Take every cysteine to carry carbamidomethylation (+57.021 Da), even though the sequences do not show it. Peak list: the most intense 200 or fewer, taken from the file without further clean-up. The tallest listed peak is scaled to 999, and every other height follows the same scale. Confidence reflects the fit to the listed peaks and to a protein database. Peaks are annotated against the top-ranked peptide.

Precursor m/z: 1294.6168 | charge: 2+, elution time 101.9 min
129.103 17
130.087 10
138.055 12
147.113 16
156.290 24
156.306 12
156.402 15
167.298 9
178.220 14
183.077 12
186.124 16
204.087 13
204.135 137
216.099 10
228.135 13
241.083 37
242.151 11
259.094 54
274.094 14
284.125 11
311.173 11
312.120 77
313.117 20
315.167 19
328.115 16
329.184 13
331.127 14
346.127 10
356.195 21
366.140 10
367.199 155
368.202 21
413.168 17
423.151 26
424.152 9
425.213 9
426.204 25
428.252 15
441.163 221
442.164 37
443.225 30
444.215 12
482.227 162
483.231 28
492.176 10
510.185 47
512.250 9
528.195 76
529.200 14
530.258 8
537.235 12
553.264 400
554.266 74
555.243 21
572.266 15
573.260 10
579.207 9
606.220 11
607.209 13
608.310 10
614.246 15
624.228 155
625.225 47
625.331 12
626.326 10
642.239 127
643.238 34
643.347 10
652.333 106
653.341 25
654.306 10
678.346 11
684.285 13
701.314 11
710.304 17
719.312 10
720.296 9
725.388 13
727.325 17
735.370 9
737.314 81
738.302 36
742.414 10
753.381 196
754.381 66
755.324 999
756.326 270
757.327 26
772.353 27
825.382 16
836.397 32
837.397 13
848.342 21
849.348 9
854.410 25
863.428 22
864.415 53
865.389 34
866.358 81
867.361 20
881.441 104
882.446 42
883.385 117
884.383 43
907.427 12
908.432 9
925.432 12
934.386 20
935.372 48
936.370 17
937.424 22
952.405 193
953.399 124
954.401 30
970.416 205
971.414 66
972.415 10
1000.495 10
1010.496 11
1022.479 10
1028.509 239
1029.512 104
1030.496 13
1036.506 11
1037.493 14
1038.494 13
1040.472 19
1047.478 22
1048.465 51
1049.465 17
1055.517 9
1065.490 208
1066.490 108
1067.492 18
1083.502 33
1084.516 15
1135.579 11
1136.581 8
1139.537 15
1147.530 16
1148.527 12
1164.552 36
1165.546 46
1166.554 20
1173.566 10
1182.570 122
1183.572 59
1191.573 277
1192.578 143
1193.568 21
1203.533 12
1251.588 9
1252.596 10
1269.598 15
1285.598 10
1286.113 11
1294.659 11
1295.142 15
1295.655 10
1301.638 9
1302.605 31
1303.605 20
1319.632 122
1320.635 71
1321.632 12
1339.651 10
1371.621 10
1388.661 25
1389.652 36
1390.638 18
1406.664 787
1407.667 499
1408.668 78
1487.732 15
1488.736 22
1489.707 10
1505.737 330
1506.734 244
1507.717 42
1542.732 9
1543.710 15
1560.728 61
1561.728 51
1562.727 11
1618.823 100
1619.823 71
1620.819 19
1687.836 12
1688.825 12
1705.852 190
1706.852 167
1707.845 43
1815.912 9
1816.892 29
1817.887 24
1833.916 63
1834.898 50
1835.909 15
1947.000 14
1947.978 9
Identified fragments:
- y1 +K, 147.11
- y2 +G, 204.14
- y3 +Y, 367.20
- y4 +D, 482.23
- y5 +A, 553.26
- y6 +V, 652.33
- y7 +T, 753.38
- y8 +Q, 881.44
- y9 +F, 1028.51
- y10 +Y, 1191.57
- y11 +Q, 1319.63
- y12 +S, 1406.66
- y13 +V, 1505.74
- y14 +L, 1618.82
- y15 +S, 1705.85
- y16 +Q, 1833.92
- y17 +L, 1947.00
- b2 +[Gln->pyro-Glu]-QA, 183.08
- b3 +E, 312.12
- b4 +E, 441.16
- b5 +S, 528.20
- b6 +N, 642.24
- b7 +L, 755.32
- b8 +Q, 883.39
- b9 +S, 970.42
- b10 +L, 1083.50
- b11 +V, 1182.57
- b12 +S, 1269.60
- b14 +QY, 1560.73
- y1-H2O, 129.10
- y1-NH3, 130.09
- y2-H2O, 186.12
- y7-H2O, 735.37
- y8-H2O, 863.43
- y8-NH3, 864.42
- y9-H2O, 1010.50
- y10-H2O, 1173.57
- y11-NH3, 1302.61
- y12-H2O, 1388.66
- y13-H2O, 1487.73
- y15-H2O, 1687.84
- y16-H2O, 1815.91
- y16-NH3, 1816.89
- b4-H2O, 423.15
- b5-H2O, 510.19
- b6-H2O, 624.23
- b7-H2O, 737.31
- b7-NH3, 738.30
- b8-NH3, 866.36
- b9-H2O, 952.41
- b10-H2O, 1065.49
- b11-H2O, 1164.55
- b11-NH3, 1165.55
- b12-H2O, 1251.59
- b14-NH3, 1543.71
- a3, 284.13
- a4, 413.17
- a6, 614.25
- a7, 727.33
- int(QS), 216.10
- int(NL), 228.14
- int(EE-H2O), 241.08
- int(LQ), 242.15
- int(EE), 259.09
- int(LQS-H2O), 311.17
- int(ESN-H2O), 313.12
- int(SNL), 315.17
- int(EES-H2O), 328.12
- int(LQS), 329.18
- int(ESN), 331.13
- int(EES), 346.13
- int(NLQ), 356.20
- int(QSLV), 428.25
- int(SNLQ), 443.23
- y3 isotope, 368.20
- b4-H2O isotope, 424.15
- b4 isotope, 442.16
- y4 isotope, 483.23
- b5 isotope, 529.20
- y5 isotope, 554.27
- b6 isotope, 643.24
- y6 isotope, 653.34
- y7 isotope, 754.38
- b7 isotope, 756.33
- b7 2nd isotope, 757.33
- b8-NH3 isotope, 867.36
- y8 isotope, 882.45
- b8 isotope, 884.38
- b9 isotope, 971.41
- b9 2nd isotope, 972.42
- y9 isotope, 1029.51
- b10-H2O isotope, 1066.49
- b10-H2O 2nd isotope, 1067.49
- b11-NH3 isotope, 1166.55
- b11 isotope, 1183.57
- y10 isotope, 1192.58
- b12-H2O isotope, 1252.60
- y11-NH3 isotope, 1303.61
- y11 isotope, 1320.64
- y11 2nd isotope, 1321.63
- y12 isotope, 1407.67
- y12 2nd isotope, 1408.67
- y13-H2O isotope, 1488.74
- y13 isotope, 1506.73
- b14 isotope, 1561.73
- b14 2nd isotope, 1562.73
- y14 isotope, 1619.82
- y14 2nd isotope, 1620.82
- y15 isotope, 1706.85
- y15 2nd isotope, 1707.85
- y16-NH3 isotope, 1817.89
Assignment: [Gln->pyro-Glu]-QAEESNLQSLVSQYFQTVADYGK
ID confidence: secure
Alternative assignments: -
Modifications: cyclisation to pyroglutamate on the N-terminus | Elemental formula: C114H170N28O41 | Monoisotopic mass: 2587.2078 Da | Cleavages seen: 21 of 22 | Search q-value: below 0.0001 | Precursor neutral mass: 2587.219 Da

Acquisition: enzyme=trypsin. Mass spectrometer Orbitrap Fusion Lumos, fragmentation HCD.